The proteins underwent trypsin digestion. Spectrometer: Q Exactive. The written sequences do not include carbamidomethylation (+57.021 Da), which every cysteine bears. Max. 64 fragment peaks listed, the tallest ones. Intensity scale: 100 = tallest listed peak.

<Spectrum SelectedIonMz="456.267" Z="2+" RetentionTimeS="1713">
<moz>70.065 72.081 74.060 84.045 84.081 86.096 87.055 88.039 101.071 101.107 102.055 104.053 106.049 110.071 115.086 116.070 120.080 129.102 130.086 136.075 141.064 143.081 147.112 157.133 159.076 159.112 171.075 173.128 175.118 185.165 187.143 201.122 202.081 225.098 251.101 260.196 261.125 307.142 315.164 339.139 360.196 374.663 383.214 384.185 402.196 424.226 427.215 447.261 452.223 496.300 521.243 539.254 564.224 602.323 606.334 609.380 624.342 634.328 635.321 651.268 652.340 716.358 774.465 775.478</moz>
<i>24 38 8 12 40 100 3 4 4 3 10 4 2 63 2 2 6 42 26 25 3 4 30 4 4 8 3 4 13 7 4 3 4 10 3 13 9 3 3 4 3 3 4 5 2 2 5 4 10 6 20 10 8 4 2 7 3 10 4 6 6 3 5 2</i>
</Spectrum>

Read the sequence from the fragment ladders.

Precursor m/z = 456.267, charge = 2+, neutral mass = 910.519 Da.

Reading the y ions from the C-terminus, with water plus a proton (19.018) as the start:
y1 147.112: +128.094 = K
y2 260.196: +113.084 = L/I
y? 774.465: +514.269 = a gap, left open
From the last y ion up to MH+: 137.06 = H

Reading the b ions from the N-terminus, with a proton (1.007) as the start:
b2 225.098: +224.091 = a gap (could be H + S, in either order)
b3 339.139: +114.041 = N
b4 452.223: +113.084 = L/I
b5 539.254: +87.031 = S
b6 652.340: +113.086 = L/I
End of the b ladder to MH+ - H2O: 241.18 = a gap (could be K + L/I, in either order)

Joining the ladders at b 225.098 and y 774.465: 87.03 = S

Match: HSNISILK, calculated mass 910.524 Da. Caveat: nothing in these steps tells L from I.

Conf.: firm, 99%
Assignments:
Imm-K-NH3	84.081
Imm-L/I	86.096
Imm-N	87.055
Imm-K	101.107
Imm-H	110.071
y1-H2O	129.102
y1-NH3	130.086
y1	147.112
internal IS-CO	173.128
internal IS	201.122
internal SN	202.081
b2	225.098
y2	260.196
b5-H2O(2+)	261.125
internal SNI	315.164
b3	339.139
b7(2+)	383.214
internal SNIS	402.196
a4	424.226
prec-H2O(2+)	447.261
b4	452.223
b5-H2O	521.243
b5	539.254
a6	624.342
b6-H2O	634.328
b6	652.340
y7	774.465